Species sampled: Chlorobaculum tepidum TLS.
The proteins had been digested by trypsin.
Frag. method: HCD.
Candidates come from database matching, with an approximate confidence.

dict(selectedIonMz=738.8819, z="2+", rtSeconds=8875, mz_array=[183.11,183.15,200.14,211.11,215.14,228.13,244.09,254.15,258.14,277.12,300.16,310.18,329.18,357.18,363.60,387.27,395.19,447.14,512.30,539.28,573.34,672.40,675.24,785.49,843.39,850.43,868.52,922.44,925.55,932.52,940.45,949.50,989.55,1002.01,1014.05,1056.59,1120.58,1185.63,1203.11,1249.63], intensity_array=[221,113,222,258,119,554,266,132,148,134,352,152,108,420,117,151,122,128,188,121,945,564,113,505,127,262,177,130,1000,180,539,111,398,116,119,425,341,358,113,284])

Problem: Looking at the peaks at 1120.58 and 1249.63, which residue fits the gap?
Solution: The peaks are 129.05 apart, matching glutamate (E) with residue mass 129.04.

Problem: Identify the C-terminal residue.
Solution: Arginine [R].

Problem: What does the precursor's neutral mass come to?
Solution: The neutral mass is 1475.749 Da, from (m/z − 1.00728) × 2.

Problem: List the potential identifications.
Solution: {"LNEMGM(ox)LVGEIVR": "almost certain, 99%"}

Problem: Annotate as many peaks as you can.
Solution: y3 387.27, y5 573.34, y6 672.40, y7 785.49, y8 932.52, y9 989.55, y10 1120.58, y11 1249.63, b2 228.13, b3 357.18, y8-CH4SO 868.52, y9-CH4SO 925.55, y10-CH4SO 1056.59, y11-CH4SO 1185.63, b2-NH3 211.11, b6-NH3 675.24, a2 200.14, a3 329.18, int(NE) 244.09, int(GEI) 300.16

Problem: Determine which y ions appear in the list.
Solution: y3, y5, y6, y7, y8, y9, y10 and y11.

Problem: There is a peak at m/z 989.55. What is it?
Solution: The peak at m/z 989.55 is y9: the last 9 residues (GMLVGEIVR), charge 1+.

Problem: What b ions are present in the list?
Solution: b2 and b3.